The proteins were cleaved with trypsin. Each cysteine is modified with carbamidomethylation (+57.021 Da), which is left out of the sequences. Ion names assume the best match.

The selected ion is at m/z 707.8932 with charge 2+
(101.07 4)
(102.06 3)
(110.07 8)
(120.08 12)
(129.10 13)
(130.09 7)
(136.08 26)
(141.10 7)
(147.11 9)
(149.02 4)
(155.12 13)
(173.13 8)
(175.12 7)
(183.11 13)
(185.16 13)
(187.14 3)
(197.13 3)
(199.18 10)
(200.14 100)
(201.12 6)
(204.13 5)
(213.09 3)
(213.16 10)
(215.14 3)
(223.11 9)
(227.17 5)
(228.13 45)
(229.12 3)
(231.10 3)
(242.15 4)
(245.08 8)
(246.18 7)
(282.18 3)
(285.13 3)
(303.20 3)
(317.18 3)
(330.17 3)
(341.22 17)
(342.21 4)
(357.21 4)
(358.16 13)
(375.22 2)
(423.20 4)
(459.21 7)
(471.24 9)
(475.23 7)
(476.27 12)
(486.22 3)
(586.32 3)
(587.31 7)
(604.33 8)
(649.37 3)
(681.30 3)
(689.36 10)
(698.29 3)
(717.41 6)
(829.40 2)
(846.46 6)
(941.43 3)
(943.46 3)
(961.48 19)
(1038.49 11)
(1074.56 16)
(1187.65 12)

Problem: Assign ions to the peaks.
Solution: 147.11 = y(1)+ +K, 246.18 = y(2)+ +V, 375.22 = y(3)+ +E, 476.27 = y(4)+ +T, 604.33 = y(5)+ +Q, 717.41 = y(6)+ +I, 846.46 = y(7)+ +E, 961.48 = y(8)+ +D, 1074.56 = y(9)+ +I, 1187.65 = y(10)+ +L, 228.13 = b(2)+ +NI, 341.22 = b(3)+ +L, 129.10 = y(1)-H2O+, 130.09 = y(1)-NH3+, 357.21 = y(3)-H2O+, 586.32 = y(5)-H2O+, 200.14 = a(2)+, 199.18 = int. IL-CO, 201.12 = int. ID-CO, 213.09 = int. TE-H2O, 227.17 = int. IL, 229.12 = int. ID, 231.10 = int. TE, 242.15 = int. IQ, 245.08 = int. DE, 330.17 = int. TEV, 358.16 = int. IDE, 471.24 = int. LIDE, 486.22 = int. DEIQ, 101.07 = immonium Q, 102.06 = immonium E

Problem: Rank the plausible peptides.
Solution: NILIDEIQTEVK, probability 99%

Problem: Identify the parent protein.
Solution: Putative membrane traffic protein (G4V9S3), residues 102 to 113.

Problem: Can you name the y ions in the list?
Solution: y1, y2, y3, y4, y5, y6, y7, y8, y9 and y10.

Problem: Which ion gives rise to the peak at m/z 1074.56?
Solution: m/z 1074.56, ion y(9)+, the last 9 residues (IDEIQTEVK), charge 1+.